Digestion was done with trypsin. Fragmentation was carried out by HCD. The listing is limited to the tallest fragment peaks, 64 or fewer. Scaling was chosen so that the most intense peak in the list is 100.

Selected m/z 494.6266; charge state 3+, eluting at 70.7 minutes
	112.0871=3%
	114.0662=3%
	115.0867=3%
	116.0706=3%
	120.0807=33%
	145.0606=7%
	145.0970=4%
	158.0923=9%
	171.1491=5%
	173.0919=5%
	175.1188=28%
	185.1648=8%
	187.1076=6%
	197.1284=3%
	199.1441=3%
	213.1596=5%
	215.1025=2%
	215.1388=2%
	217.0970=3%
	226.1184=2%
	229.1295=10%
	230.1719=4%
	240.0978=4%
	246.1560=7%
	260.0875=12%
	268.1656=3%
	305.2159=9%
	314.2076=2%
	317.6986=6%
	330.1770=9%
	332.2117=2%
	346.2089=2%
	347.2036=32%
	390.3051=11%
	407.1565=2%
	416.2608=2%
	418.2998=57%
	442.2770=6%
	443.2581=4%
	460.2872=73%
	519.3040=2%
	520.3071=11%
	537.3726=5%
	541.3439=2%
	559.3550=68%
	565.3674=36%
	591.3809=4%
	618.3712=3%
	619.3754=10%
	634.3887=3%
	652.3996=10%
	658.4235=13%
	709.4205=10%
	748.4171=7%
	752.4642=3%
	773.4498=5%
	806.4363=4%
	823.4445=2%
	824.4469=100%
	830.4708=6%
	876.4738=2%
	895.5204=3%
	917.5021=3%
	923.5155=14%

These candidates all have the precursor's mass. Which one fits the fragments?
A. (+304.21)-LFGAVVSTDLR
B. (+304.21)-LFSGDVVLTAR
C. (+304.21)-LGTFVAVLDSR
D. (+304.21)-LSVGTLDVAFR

Best fit: B

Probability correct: 0.99
Labelled peaks: {"imm. R-17": 112.0871, "imm. F": 120.0807, "int SG": 145.0606, "int TA-28": 145.0970, "y1-17": 158.0923, "int VV-28": 171.1491, "int TA": 173.0919, "y1": 175.1188, "int VL-28": 185.1648, "int DV-28": 187.1076, "int LT-18": 197.1284, "int VV": 199.1441, "int VL": 213.1596, "int DV": 215.1025, "int LT": 215.1388, "y2-17": 229.1295, "y2": 246.1560, "int SGD": 260.0875, "intact tag": 305.2159, "int VLT": 314.2076, "y3-17": 330.1770, "y3": 347.2036, "a1": 390.3051, "int FSGD": 407.1565, "b1": 418.2998, "y4-18": 442.2770, "y4-17": 443.2581, "y4": 460.2872, "a2": 537.3726, "y5-18": 541.3439, "y5": 559.3550, "b2": 565.3674, "b3-18": 634.3887, "b3": 652.3996, "y6": 658.4235, "b4": 709.4205, "y7": 773.4498, "b5-18": 806.4363, "b5": 824.4469, "y8": 830.4708, "a6": 895.5204, "y9": 917.5021, "b6": 923.5155}